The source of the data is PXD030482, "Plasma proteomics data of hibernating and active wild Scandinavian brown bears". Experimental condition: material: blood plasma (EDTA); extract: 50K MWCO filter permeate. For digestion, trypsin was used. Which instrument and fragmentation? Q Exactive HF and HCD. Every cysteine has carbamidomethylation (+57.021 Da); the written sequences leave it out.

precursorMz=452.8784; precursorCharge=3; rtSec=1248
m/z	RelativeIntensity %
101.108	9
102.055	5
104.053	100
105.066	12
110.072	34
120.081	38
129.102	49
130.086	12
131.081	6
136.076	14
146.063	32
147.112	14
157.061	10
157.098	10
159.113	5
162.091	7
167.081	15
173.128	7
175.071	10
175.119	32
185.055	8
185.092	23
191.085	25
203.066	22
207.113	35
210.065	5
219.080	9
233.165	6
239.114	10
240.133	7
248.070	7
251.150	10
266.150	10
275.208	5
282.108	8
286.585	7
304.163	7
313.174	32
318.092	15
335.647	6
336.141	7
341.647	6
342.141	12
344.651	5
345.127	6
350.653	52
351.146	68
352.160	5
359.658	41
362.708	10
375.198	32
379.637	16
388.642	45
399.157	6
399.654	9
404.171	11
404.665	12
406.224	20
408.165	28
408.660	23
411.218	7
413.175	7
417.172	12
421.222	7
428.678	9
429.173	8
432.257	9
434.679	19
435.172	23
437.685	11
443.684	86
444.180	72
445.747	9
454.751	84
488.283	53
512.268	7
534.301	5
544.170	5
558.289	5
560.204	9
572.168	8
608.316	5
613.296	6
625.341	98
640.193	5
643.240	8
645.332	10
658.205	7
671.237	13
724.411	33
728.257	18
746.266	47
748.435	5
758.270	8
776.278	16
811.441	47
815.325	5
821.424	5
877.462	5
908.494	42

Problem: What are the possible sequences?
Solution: MSDDPSVHLAER, 0.99

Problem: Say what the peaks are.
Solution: y1 = 175.119, y2 = 304.163, y3 = 375.198, y4 = 488.283, y5 = 625.341, y5 2+ = 313.174, y6 = 724.411, y6 2+ = 362.708, y7 = 811.441, y7 2+ = 406.224, y8 = 908.494, y8 2+ = 454.751, y9 2+ = 512.268, y11 2+ = 613.296, b2 = 219.080, b8 2+ = 435.172, y5-NH3 = 608.316, y8-H2O 2+ = 445.747, a2 = 191.085, internal-SDD = 318.092, internal-PSVH = 421.222, internal-PSVHL = 534.301, Imm-E = 102.055, Imm-M = 104.053, Imm-H = 110.072